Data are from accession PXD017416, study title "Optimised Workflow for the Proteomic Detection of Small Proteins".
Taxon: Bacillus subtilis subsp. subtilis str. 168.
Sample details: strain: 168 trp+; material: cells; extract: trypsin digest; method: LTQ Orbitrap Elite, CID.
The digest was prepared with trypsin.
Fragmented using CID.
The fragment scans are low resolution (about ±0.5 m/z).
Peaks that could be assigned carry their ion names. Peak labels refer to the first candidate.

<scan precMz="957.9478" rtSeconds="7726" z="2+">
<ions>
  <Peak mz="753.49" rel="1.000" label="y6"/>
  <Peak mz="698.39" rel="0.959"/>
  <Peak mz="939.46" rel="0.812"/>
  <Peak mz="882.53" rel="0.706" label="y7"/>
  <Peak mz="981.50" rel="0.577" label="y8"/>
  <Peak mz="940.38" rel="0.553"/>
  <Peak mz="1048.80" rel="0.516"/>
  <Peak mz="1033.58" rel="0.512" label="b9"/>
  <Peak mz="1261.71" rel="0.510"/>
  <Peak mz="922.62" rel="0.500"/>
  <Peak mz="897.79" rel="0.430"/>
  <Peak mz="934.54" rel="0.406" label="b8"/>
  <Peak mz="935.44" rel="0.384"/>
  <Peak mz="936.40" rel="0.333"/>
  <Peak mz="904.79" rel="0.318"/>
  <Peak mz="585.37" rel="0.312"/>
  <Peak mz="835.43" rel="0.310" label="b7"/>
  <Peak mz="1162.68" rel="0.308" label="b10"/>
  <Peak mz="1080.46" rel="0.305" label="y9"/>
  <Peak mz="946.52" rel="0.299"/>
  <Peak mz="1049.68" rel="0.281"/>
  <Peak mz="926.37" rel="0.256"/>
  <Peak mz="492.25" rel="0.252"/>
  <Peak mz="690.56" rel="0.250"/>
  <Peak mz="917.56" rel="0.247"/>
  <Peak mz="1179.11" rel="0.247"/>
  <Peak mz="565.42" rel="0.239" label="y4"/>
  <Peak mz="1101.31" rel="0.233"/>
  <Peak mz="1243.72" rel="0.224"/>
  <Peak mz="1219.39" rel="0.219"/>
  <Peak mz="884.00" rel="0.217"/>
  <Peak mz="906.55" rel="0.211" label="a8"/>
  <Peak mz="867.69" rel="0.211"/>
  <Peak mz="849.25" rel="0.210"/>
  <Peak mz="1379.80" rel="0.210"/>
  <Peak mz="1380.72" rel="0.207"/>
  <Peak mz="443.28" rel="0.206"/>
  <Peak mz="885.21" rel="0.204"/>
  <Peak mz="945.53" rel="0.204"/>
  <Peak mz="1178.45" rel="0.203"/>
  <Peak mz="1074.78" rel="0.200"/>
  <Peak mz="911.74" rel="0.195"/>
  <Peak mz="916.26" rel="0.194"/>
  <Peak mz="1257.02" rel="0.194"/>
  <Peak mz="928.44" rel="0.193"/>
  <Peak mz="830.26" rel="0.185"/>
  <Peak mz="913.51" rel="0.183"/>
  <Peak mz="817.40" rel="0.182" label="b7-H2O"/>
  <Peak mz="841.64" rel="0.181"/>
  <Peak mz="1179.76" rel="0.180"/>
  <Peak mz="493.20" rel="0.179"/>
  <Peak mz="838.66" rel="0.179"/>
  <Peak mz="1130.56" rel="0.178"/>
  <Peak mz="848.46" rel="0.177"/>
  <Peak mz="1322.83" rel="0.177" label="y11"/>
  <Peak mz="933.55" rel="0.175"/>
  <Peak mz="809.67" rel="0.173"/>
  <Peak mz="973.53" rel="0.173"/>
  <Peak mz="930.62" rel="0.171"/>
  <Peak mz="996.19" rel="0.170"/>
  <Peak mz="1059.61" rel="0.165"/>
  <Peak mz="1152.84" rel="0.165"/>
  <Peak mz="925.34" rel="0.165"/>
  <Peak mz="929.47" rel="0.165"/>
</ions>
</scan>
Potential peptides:
1. [+57.0215]-GFTTELEVVEGMQFDR | 35%
2. GFTTELE[+57.0215]VVEGMQFDR | 25%
3. GFTTE[+57.0215]LEVVEGMQFDR | 10%
Too few site-determining ions to place the modification firmly.
Observed mass: 1913.881 Da